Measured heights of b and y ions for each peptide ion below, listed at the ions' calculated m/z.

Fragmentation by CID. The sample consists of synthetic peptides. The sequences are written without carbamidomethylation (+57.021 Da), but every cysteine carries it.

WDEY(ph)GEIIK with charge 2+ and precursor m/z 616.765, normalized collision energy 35
260.197:33 <y2+>
302.114:21 <b2+>
373.281:34 <y3+>
431.156:11 <b3+>
466.212:7 <y7++>
502.324:8 <y4+>
523.726:2 <y8++>
559.345:61 <y5+>
674.186:12 <b4+>
731.207:2 <b5+>
802.375:64 <y6+>
860.250:7 <b6+>
931.417:100 <y7+>
973.334:10 <b7+>
1046.444:55 <y8+>
1086.418:16 <b8+>

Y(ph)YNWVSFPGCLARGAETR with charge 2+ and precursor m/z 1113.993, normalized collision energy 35
405.209:6 <y3+>
407.100:4 <b2+>
476.246:5 <y4+>
517.264:1 <y9++>
521.143:17 <b3+>
533.268:25 <y5+>
594.301:39 <y11++>
667.835:39 <y12++>
689.369:12 <y6+>
707.223:10 <b4+>
711.351:100 <y13++>
760.886:54 <y14++>
806.291:9 <b5+>
847.863:2 <b13++>
853.925:25 <y15++>
873.490:8 <y8+>
876.374:2 <b14++>
893.323:4 <b6+>
910.947:26 <y16++>
911.892:16 <b15++>
1033.521:15 <y9+>
1040.391:6 <b7+>
1090.542:6 <y10+>
1187.595:77 <y11+>
1334.663:9 <y12+>
1421.695:11 <y13+>
1694.719:15 <b13+>
1751.740:3 <b14+>
1822.777:6 <b15+>
1951.820:18 <b16+>

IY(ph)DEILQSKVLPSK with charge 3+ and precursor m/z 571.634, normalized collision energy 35
234.145:7 <y2+>
272.179:1 <y5++>
331.198:50 <y3+>
336.226:2 <y6++>
357.121:35 <b2+>
379.742:7 <y7++>
443.771:7 <y8++>
444.282:24 <y4+>
472.148:20 <b3+>
500.314:51 <y9++>
543.350:51 <y5+>
556.856:32 <y10++>
585.776:4 <b9++>
601.191:45 <b4+>
621.377:24 <y11++>
635.310:18 <b10++>
671.445:16 <y6+>
678.890:100 <y12++>
691.852:8 <b11++>
714.275:52 <b5+>
740.378:9 <b12++>
758.477:45 <y7+>
783.894:3 <b13++>
800.405:73 <y13++>
827.359:14 <b6+>
886.536:16 <y8+>
955.417:5 <b7+>
999.620:10 <y9+>
1042.449:3 <b8+>
1170.544:2 <b9+>
1269.613:7 <b10+>
1382.697:3 <b11+>

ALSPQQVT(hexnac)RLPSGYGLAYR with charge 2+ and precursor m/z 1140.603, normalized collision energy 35
338.182:2 <y2+>
409.219:4 <y3+>
522.303:3 <y4+>
579.325:7 <y5+>
625.330:2 <b6+>
626.844:4 <y11++>
724.399:3 <b7+>
742.388:6 <y6+>
769.912:2 <b13++>
778.907:5 <y12++>
799.410:8 <y7+>
828.441:4 <y13++>
886.442:10 <y8+>
892.471:8 <y14++>
956.500:2 <y15++>
983.495:100 <y9+>
1005.026:34 <y16++>
1048.542:20 <y17++>
1053.547:3 <b18++>
1096.579:44 <y10+>
1105.084:7 <y18++>
1184.627:8 <b9+>
1252.680:3 <y11+>
1297.711:11 <b10+>
1394.764:2 <b11+>
1481.796:5 <b12+>
1538.817:4 <b13+>
1556.807:5 <y12+>
1701.881:3 <b14+>
1758.902:2 <b15+>
1871.986:2 <b16+>
1943.023:3 <b17+>

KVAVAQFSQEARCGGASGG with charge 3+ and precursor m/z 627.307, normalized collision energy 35
220.093:5 <y3+>
291.130:1 <y4+>
348.151:1 <y5+>
396.674:1 <y9++>
398.276:3 <b4+>
405.173:2 <y6+>
469.313:2 <b5+>
480.269:2 <b9++>
525.225:2 <y11++>
544.790:5 <b10++>
565.203:5 <y7+>
568.741:5 <y12++>
580.309:7 <b11++>
597.372:4 <b6+>
658.359:10 <b12++>
706.305:1 <y14++>
721.305:5 <y8+>
738.375:9 <b13++>
741.823:4 <y15++>
744.440:2 <b7+>
766.886:12 <b14++>
792.342:5 <y9+>
795.396:30 <b15++>
831.472:100 <b8+>
874.431:75 <b17++>
876.410:3 <y18++>
902.942:2 <b18++>
921.384:2 <y10+>

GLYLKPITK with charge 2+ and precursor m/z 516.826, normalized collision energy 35
171.113:3 <b2+>
248.160:4 <y2+>
334.176:29 <b3+>
431.773:100 <y7++>
447.260:7 <b4+>
458.297:26 <y4+>
488.315:14 <y8++>
575.355:1 <b5+>
586.392:35 <y5+>
699.476:33 <y6+>
785.492:6 <b7+>
862.540:19 <y7+>
886.540:7 <b8+>

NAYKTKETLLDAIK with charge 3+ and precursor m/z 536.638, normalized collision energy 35
186.087:9 <b2+>
223.634:3 <y4++>
260.197:5 <y2+>
280.176:2 <y5++>
289.650:2 <b5++>
331.234:22 <y3+>
336.718:6 <y6++>
349.151:13 <b3+>
353.698:3 <b6++>
387.242:13 <y7++>
418.219:11 <b7++>
446.261:29 <y4+>
451.763:16 <y8++>
468.743:11 <b8++>
477.246:7 <b4+>
515.811:43 <y9++>
525.285:84 <b9++>
559.345:46 <y5+>
566.335:14 <y10++>
578.293:7 <b5+>
581.827:7 <b10++>
630.382:51 <y11++>
639.340:71 <b11++>
672.429:26 <y6+>
674.859:18 <b12++>
706.388:15 <b6+>
711.914:100 <y12++>
731.401:30 <b13++>
747.432:36 <y13++>
773.477:22 <y7+>
835.431:2 <b7+>
902.519:11 <y8+>
936.479:1 <b8+>
1030.614:1 <y9+>
1131.662:3 <y10+>
1277.674:1 <b11+>